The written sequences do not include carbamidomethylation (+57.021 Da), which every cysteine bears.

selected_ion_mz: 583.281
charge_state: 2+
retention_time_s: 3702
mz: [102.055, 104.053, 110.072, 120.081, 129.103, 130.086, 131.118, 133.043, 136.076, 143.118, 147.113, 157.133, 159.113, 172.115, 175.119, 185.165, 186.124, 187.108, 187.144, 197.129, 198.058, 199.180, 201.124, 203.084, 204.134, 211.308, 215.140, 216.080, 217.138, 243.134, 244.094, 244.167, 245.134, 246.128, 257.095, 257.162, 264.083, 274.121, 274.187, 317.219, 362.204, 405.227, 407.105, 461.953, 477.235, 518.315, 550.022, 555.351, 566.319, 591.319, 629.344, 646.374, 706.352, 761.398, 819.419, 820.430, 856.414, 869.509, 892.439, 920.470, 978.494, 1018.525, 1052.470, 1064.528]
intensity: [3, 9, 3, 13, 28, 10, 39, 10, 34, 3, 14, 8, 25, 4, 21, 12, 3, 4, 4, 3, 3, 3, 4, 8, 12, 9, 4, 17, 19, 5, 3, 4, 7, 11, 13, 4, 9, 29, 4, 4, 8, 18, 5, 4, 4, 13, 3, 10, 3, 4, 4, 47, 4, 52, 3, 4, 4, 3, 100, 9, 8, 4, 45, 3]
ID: ICMDQIMVR
Certainty: 99%
Modified residues: only the fixed ones | Formula: C47H84N14O14S3 | Explained intensity: 51% | Backbone bonds with an ion: 8 of 8 | Source protein: Alanine racemase (alr2, Q180W0) | Taxon: Clostridioides difficile | Measured neutral mass: 1164.547 Da
Assignments: 892.44 is y7 | 761.40 is y6 | 646.37 is y5 | 1052.47 is y8 | 274.12 is b2 | 175.12 is y1 | 217.14 is internal IM-CO | 405.23 is y3 | 518.32 is y4 | 246.13 is a2 | 133.04 is imm C(cam) | 104.05 is imm M | 245.13 is internal IM | 407.11 is internal CMD | 629.34 is y5-NH3 | 257.16 is y2-NH3 | 274.19 is y2 | 244.09 is internal DQ

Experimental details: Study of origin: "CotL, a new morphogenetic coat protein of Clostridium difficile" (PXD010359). Sample origin: Clostridioides difficile 630. Sample conditions: strain: 630; material: spores; extract: total spore proteins, urea 8 M. The protease here was trypsin. Mass spectrometer: Q Exactive HF. Fragmentation method: HCD.